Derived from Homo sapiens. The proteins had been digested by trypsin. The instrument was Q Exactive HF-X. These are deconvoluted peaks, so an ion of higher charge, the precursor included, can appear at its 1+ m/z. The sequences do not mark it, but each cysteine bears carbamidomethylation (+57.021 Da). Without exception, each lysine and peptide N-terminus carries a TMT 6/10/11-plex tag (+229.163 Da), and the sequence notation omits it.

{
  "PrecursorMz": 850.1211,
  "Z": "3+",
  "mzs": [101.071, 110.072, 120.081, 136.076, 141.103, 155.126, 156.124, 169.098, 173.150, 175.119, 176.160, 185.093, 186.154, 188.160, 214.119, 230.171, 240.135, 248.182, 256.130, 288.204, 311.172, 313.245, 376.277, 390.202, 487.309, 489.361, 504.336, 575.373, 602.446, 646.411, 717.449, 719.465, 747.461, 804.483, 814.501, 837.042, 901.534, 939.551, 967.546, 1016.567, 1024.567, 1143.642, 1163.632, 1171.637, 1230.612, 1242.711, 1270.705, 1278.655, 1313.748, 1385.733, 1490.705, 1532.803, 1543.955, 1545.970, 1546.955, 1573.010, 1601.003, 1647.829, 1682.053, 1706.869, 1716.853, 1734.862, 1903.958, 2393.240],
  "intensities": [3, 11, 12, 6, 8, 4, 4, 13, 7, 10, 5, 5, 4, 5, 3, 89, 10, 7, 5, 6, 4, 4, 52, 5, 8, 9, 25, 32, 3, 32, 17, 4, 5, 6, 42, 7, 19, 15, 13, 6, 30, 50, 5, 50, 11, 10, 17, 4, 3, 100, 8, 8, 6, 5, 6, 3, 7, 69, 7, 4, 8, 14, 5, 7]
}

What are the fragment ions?
mz,ion
376.277,y1 +K
504.336,y2 +Q
575.373,y3 +A
646.411,y4 +A
717.449,y5 +A
814.501,y6 +P
901.534,y7 +S
1016.567,y8 +D
1163.632,y9 +F
1278.655,y10 +D
390.202,b1 +C
747.461,b2 +K
804.483,b3 +G
967.546,b4 +Y
1024.567,b5 +G
1171.637,b6 +F
1270.705,b7 +V
1385.733,b8 +D
1532.803,b9 +F
1647.829,b10 +D
1734.862,b11 +S
487.309,y2-NH3
1716.853,b11-H2O
719.465,a2
939.551,a4
1143.642,a6
1242.711,a7
1706.869,a11
141.103,internal PA-CO
169.098,internal PA
185.093,internal SP
214.119,internal AAA
240.135,internal PAA
256.130,internal SPA
311.172,internal PAAA
101.071,Q immonium
120.081,F immonium
136.076,Y immonium
230.171,cleaved tag

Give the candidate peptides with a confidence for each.
CKGYGFVDFDSPAAAQK (prob. 0.99)

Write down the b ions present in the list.
b1, b2, b3, b4, b5, b6, b7, b8, b9, b10 and b11.